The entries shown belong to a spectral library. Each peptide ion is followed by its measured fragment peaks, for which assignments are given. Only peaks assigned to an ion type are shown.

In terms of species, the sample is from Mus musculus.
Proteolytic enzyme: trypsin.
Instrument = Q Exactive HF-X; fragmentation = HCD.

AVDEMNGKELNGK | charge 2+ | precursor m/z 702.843
104.053 : 5.64 [M immonium]
129.102 : 30.81 [y1-H2O]
130.086 : 7.06 [y1-NH3]
143.118 : 100.00 [a2]
147.113 : 12.85 [y1]
171.113 : 39.75 [b2]
186.123 : 5.42 [y2-H2O]
204.134 : 29.42 [y2]
217.082 : 9.52 [int DE-CO]
245.076 : 36.08 [int DE]
286.139 : 41.89 [b3]
301.149 : 6.82 [y3-NH3]
318.175 : 25.12 [y3]
344.145 : 4.37 [int VDE]
376.116 : 10.65 [int DEM]
387.184 : 8.94 [a4]
415.182 : 27.86 [b4]
431.259 : 12.46 [y4]
495.753 : 7.93 [y9(2+)]
542.290 : 8.45 [y5-H2O]
546.221 : 4.34 [b5]
551.265 : 7.52 [y10-H2O(2+)]
608.784 : 7.56 [y11-H2O(2+)]
609.276 : 9.12 [y11-NH3(2+)]
617.789 : 39.16 [y11(2+)]
667.324 : 11.42 [y12(2+)]
693.839 : 9.18 [prec-H2O(2+)]
694.327 : 14.67 [prec-NH3(2+)]
728.393 : 4.20 [y7-NH3]
745.416 : 25.59 [y7]
842.427 : 14.97 [y8-NH3]
859.460 : 45.39 [y8]
956.409 : 4.05 [b9-H2O]
973.467 : 10.15 [y9-NH3]
974.425 : 10.43 [b9]
990.501 : 31.88 [y9]
1087.493 : 5.56 [b10]
1102.507 : 5.33 [y10-NH3]
1119.535 : 15.25 [y10]
1217.541 : 13.53 [y11-NH3]
1234.576 : 28.98 [y11]
Certainty: 99%

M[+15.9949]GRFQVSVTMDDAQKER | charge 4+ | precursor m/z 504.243
175.119 : 43.80 [y1]
318.650 : 24.14 [b5(2+)]
431.206 : 19.50 [y7(2+)]
432.261 : 20.12 [y3]
496.723 : 37.29 [y8(2+)]
547.249 : 100.00 [y9(2+)]
560.317 : 24.62 [y4]
596.783 : 25.62 [y10(2+)]
614.326 : 16.93 [y5-NH3]
631.357 : 35.31 [y5]
636.291 : 51.95 [b5]
640.310 : 39.08 [y11(2+)]
746.385 : 44.62 [y6]
861.406 : 86.99 [y7]
992.450 : 43.39 [y8]
1093.493 : 42.47 [y9]
Certainty: 99%